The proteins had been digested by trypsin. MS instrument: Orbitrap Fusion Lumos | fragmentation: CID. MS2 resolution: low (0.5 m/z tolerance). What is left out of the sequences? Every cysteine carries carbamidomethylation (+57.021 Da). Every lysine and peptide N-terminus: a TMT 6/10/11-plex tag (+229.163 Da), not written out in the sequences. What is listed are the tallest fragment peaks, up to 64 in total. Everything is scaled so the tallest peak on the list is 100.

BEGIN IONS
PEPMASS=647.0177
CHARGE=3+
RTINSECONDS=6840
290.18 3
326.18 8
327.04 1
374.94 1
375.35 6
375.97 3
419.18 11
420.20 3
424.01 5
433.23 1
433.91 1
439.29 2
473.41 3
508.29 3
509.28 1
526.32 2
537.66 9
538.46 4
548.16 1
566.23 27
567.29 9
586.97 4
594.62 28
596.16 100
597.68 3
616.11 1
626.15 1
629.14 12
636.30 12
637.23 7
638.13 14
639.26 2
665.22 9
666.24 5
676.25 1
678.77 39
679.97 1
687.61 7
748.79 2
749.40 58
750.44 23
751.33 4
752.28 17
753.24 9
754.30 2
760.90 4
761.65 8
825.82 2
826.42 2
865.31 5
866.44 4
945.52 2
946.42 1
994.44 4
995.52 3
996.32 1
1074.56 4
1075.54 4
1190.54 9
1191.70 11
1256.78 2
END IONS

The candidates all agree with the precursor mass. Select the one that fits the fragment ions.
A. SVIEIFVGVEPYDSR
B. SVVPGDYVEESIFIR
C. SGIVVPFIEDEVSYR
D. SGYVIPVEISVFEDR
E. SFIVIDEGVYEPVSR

Best fit: D

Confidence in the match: 0.99
Fragment ions: y2 (290.18) | y3 (419.18) | y3+i (420.20) | b7^2 (473.41) | b8^2 (537.66) | y4 (566.23) | y4+i (567.29) | b9^2 (594.62) | y10^2 (596.16) | b4 (636.30) | b10^2 (638.13) | y5 (665.22) | y5+i (666.24) | b11-18^2 (678.77) | b5 (749.40) | b5+i (750.44) | y6 (752.28) | y6+i (753.24) | b12^2 (760.90) | y7 (865.31) | b7 (945.52) | b7+i (946.42) | y8 (994.44) | y8+i (995.52) | b8 (1074.56) | y9-18 (1075.54) | y10 (1190.54)